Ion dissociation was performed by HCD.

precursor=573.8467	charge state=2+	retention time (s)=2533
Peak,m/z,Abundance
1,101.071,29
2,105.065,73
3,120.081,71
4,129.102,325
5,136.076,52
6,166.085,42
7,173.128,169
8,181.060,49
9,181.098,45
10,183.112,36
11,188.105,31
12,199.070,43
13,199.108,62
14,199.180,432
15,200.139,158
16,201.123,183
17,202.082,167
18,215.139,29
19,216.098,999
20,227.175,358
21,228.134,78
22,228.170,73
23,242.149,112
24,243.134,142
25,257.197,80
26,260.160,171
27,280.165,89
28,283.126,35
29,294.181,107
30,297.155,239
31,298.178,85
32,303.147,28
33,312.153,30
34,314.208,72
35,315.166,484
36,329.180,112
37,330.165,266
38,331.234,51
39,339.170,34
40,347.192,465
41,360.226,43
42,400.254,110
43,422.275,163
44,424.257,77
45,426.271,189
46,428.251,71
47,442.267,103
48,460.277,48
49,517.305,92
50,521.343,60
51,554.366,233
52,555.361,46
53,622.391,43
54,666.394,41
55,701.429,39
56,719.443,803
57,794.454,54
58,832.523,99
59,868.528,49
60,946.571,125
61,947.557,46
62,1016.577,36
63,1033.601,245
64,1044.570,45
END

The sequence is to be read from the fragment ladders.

The precursor at m/z 573.8467, charge 2+, has a neutral mass of 1145.679 Da.

y series, reading in from the C-terminus, initial value water plus a proton (19.018):
y1 166.085: +147.067 = F
y2 294.181: +128.096 = K
y3 422.275: +128.094 = K
y4 521.343: +99.068 = V
y5 622.391: +101.048 = T
y6 719.443: +97.052 = P
y7 832.523: +113.080 = L/I
y8 946.571: +114.048 = N
y9 1033.601: +87.030 = S
End of the y ladder to MH+: 113.09 = L/I

Reading the b ions from the N-terminus, with a proton (1.007) as the start:
b2 201.123: +200.116 = possibly L/I + S, or T + V (order not shown)
b3 315.166: +114.043 = N
b4 428.251: +113.085 = L/I

We match the spectrum to ISNLPTVKKF, calculated mass 1145.681 Da. The masses do not tell L from I, so that choice is not read from the ladders.

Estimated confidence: almost certain, 99%
Fragment annotation: y1 at 166.085, y2 at 294.181, y3 at 422.275, y4 at 521.343, y5 at 622.391, y6 at 719.443, y6(2+) at 360.226, y7 at 832.523, y8 at 946.571, y9 at 1033.601, y9(2+) at 517.305, b2 at 201.123, b3 at 315.166, b4 at 428.251, y6-18 at 701.429, y9-17 at 1016.577, b2-18 at 183.112, b3-18 at 297.155, a2 at 173.128, a4 at 400.254, internal PTV-18 at 280.165, internal PTV at 298.178, internal PTVK at 426.271, internal PTVKK at 554.366, imm F at 120.081